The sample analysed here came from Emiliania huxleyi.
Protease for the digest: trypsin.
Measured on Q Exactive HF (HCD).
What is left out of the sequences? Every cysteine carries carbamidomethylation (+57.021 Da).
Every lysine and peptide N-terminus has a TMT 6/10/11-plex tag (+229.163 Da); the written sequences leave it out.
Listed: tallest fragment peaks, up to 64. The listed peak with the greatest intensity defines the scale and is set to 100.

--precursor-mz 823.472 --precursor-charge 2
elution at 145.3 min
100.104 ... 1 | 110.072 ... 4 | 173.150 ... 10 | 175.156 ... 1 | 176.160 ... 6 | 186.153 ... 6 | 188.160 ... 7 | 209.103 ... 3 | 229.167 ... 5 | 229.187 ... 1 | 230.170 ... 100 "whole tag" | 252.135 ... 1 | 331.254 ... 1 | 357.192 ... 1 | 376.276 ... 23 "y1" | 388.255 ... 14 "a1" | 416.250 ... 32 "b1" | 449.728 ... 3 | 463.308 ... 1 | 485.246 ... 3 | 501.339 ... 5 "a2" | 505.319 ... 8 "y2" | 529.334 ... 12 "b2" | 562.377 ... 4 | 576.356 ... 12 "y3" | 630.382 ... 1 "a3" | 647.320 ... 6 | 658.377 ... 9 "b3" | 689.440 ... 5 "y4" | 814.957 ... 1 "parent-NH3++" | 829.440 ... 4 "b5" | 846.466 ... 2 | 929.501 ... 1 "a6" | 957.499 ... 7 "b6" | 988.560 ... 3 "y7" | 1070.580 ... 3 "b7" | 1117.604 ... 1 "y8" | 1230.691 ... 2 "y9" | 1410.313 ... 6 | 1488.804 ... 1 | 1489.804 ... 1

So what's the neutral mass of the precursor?
Mass (neutral) 1644.929 Da, computed as (m/z − 1.00728) × 2.

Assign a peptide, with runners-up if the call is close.
WLEGNQLAEK
Posterior probability: 99%
Competing matches: -

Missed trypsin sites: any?
Missed cleavages: none.

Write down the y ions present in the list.
y1, y2, y3, y4, y7, y8 and y9.

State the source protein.
Heat shock protein 70 (EMIHUDRAFT_441734, R1DD63), residues 586 to 595 (shared; other genes: 1).

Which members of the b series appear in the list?
b1, b2, b3, b5, b6 and b7.